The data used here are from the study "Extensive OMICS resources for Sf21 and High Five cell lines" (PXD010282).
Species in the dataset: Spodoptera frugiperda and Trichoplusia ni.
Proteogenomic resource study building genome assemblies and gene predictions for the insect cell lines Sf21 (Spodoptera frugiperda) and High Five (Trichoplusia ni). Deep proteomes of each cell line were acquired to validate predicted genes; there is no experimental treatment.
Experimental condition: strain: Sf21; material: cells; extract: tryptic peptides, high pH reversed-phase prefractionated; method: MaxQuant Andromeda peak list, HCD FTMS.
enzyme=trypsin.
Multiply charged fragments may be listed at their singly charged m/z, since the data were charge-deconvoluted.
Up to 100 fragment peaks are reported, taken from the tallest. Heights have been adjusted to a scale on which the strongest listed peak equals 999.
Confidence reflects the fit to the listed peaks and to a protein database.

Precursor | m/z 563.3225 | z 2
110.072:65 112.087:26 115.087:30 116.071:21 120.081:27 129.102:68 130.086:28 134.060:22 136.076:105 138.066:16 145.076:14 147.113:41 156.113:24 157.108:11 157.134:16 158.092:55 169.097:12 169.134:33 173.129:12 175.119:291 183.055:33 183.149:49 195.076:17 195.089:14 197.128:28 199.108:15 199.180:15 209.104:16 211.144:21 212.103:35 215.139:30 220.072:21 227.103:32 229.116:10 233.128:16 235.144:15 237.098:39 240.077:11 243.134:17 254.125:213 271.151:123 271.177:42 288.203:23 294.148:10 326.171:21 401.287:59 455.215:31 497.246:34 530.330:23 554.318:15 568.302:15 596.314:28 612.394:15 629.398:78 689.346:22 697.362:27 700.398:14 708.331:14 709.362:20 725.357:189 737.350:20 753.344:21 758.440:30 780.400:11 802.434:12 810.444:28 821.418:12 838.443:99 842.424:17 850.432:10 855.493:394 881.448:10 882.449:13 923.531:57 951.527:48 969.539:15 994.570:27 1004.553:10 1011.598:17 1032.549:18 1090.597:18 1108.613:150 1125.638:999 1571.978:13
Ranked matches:
  NRPEVEILR 99%
Calculated mass: 1124.6302 Da
Mass error: +0.2 ppm
Explained intensity: 70%
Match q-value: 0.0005
Order not shown by the fragments: none
Interpreted peaks: 175.12 -> y1 +R | 288.20 -> y2 +L | 401.29 -> y3 +I | 530.33 -> y4 +E | 629.40 -> y5 +V | 758.44 -> y6 +E | 855.49 -> y7 +P | 1011.60 -> y8 +R | 271.15 -> b2 +NR | 497.25 -> b4 +PE | 596.31 -> b5 +V | 725.36 -> b6 +E | 838.44 -> b7 +I | 951.53 -> b8 +L | 157.11 -> y1-H2O | 158.09 -> y1-NH3 | 271.18 -> y2-NH3 | 994.57 -> y8-NH3 | 254.13 -> b2-NH3 | 708.33 -> b6-NH3 | 821.42 -> b7-NH3 | 697.36 -> a6 | 810.44 -> a7 | 923.53 -> a8 | 554.32 -> p-H2O++ | 1125.64 -> p | 199.11 -> int. PE-CO | 215.14 -> int. EI-CO | 227.10 -> int. PE | 243.13 -> int. EI | 326.17 -> int. PEV | 455.22 -> int. PEVE | 112.09 -> imm. R-NH3